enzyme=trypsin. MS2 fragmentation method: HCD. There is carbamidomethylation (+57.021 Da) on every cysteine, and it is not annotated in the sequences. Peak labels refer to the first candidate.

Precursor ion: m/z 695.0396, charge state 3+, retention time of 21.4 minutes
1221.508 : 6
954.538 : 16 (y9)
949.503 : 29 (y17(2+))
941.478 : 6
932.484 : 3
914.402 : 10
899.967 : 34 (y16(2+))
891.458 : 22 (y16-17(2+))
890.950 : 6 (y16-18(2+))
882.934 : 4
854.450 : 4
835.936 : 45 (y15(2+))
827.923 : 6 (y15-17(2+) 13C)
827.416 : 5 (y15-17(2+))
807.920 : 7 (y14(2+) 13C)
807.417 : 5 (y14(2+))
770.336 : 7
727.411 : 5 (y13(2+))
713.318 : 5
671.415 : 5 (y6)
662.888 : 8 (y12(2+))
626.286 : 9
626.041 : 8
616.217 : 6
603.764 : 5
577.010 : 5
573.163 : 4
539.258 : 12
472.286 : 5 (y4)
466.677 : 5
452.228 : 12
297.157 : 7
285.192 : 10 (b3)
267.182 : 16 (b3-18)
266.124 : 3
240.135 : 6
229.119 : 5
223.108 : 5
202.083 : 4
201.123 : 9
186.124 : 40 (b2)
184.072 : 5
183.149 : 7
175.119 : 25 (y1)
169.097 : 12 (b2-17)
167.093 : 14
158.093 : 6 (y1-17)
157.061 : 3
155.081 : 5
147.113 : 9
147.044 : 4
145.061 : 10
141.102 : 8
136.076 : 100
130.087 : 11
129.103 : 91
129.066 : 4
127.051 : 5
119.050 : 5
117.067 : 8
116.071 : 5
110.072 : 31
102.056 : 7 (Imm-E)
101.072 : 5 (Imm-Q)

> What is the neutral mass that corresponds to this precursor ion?
M = (m/z − 1.00728) × 3 = 2082.097 Da.

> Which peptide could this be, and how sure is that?
GKVQGCETLRPGEKAPLSR - 99%

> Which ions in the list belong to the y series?
y1, y4, y6, y9, y12, y13, y14, y15, y16 and y17.